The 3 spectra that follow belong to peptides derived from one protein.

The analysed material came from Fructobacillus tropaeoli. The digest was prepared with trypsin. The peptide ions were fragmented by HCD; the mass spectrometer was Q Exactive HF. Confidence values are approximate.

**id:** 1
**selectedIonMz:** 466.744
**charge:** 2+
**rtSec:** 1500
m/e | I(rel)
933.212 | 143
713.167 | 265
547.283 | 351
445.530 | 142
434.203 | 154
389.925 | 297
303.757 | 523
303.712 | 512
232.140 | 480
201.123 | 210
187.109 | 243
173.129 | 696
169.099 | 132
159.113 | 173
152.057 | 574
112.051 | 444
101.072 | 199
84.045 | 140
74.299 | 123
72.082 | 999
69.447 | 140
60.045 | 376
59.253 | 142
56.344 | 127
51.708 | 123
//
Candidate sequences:
1) VSAQLSDGR	0.99
Matched peaks:
- y2, 232.140
- y4, 434.203
- y5, 547.283
- b2, 187.109
- b2-H2O, 169.099
- a2, 159.113
- imm S, 60.045
- imm V, 72.082
- imm Q-NH3, 84.045
- imm Q, 101.072

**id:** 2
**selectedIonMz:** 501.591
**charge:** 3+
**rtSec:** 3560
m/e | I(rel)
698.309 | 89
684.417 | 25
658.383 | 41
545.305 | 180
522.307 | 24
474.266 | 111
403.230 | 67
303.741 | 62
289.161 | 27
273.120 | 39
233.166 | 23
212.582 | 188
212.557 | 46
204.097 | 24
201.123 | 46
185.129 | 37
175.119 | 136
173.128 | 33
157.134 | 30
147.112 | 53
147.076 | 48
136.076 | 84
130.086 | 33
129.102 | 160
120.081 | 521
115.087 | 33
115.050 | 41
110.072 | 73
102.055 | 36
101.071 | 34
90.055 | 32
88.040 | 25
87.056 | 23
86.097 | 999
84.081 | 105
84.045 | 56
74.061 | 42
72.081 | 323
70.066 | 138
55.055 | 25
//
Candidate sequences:
1) ERPAEDFLAAIDR	0.99
Matched peaks:
- y1, 175.119
- y3, 403.230
- y4, 474.266
- y5, 545.305
- y6, 658.383
- b6, 698.309
- y2-NH3, 273.120
- a1, 102.055
- LA-CO internal, 157.134
- LA internal, 185.129
- imm P, 70.066
- imm E-H2O, 84.045
- imm L/I, 86.097
- imm D, 88.040
- imm F, 120.081

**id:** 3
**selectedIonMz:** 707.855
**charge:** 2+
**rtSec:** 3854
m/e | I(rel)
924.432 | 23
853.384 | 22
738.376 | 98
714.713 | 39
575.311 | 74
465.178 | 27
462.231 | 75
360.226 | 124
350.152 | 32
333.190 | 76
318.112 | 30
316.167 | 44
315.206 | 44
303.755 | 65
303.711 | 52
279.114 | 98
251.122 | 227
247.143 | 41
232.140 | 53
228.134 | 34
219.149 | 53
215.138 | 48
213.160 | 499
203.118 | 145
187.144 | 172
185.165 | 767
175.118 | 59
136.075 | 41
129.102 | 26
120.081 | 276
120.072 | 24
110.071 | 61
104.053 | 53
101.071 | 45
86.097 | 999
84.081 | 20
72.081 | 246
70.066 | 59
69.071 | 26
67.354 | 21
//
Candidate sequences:
1) IVFMADYLETGR	0.99
Matched peaks:
- y1, 175.118
- y2, 232.140
- y3, 333.190
- y4, 462.231
- y5, 575.311
- y6, 738.376
- y8, 924.432
- b2, 213.160
- b3, 360.226
- y3-NH3, 316.167
- a2, 185.165
- VF-CO internal, 219.149
- VF internal, 247.143
- FM-CO internal, 251.122
- FM internal, 279.114
- MAD internal, 318.112
- FMA internal, 350.152
- FMAD internal, 465.178
- imm V, 72.081
- imm L/I, 86.097
- imm M, 104.053
- imm F, 120.081
- imm Y, 136.075

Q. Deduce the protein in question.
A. bis(5'-nucleosyl)-tetraphosphatase (symmetrical) (FTRO_0060270, A0A3F3H090).

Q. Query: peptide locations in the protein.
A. VSAQLSDGR (15-23), ERPAEDFLAAIDR (60-72), IVFMADYLETGR (128-139).

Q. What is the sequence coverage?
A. Covered: 34 of 194 residues = 18%.